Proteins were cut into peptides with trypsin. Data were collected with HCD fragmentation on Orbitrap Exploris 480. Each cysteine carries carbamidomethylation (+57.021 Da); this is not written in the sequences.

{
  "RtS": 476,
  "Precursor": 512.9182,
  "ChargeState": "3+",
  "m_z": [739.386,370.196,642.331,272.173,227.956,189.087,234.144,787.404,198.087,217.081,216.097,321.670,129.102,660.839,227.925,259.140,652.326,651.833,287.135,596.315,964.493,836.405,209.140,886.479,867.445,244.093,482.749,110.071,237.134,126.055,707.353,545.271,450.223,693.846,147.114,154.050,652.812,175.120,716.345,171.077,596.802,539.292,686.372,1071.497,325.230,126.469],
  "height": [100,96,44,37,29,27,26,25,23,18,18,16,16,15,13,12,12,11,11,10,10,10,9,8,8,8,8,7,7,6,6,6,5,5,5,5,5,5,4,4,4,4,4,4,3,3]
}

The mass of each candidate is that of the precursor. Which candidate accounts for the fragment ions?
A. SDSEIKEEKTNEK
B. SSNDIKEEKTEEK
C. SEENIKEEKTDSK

Final answer: C, SEENIKEEKTDSK. Matched b and y fragment ions: 1 for A, 1 for B and 11 for C.

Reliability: 99%
Peaks accounted for:
147.114: y1
234.144: y2
450.223: y4
707.353: y6
836.405: y7
964.493: y8
482.749: y8 2+
539.292: y9 2+
596.315: y10 2+
660.839: y11 2+
217.081: b2
129.102: y1-H2O
651.833: y11-H2O 2+
652.326: y11-NH3 2+
716.345: y12-H2O 2+
189.087: a2